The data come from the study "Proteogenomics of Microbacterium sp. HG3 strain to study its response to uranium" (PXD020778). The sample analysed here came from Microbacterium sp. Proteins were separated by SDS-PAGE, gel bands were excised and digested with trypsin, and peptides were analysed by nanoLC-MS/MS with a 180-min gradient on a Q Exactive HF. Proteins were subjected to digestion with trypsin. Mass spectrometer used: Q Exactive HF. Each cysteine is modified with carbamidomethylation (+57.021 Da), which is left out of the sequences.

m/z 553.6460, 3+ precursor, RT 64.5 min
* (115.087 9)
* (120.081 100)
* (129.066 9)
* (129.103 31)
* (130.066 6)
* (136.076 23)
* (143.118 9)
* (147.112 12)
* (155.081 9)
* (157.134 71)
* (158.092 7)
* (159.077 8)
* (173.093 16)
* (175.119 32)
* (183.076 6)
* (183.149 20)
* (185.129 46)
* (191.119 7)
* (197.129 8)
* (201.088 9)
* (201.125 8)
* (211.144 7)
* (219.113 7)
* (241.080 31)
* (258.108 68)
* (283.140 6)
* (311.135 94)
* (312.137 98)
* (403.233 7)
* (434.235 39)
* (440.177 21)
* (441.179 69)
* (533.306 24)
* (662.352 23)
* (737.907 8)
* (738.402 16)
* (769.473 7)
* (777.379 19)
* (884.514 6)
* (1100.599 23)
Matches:
1. IAFARPLIDEVTTGR - secure
Modifications: none
Precursor mass error: +0.6 ppm
Share of listed intensity explained: 40%
Neutral mass: 1657.916 Da
Residues whose order the peaks leave open: I1-A2, F3-A4, P6-L7, T12-G14
Interpreted peaks:
mz,ion
120.08,imm F
157.13,a(2)
158.09,y(1)-NH3
175.12,y(1)
185.13,b(2)
403.23,b(4)
434.24,y(4)
533.31,y(5)
662.35,y(6)
737.91,y(13)++
769.47,b(7)
777.38,y(7)
1100.60,y(10)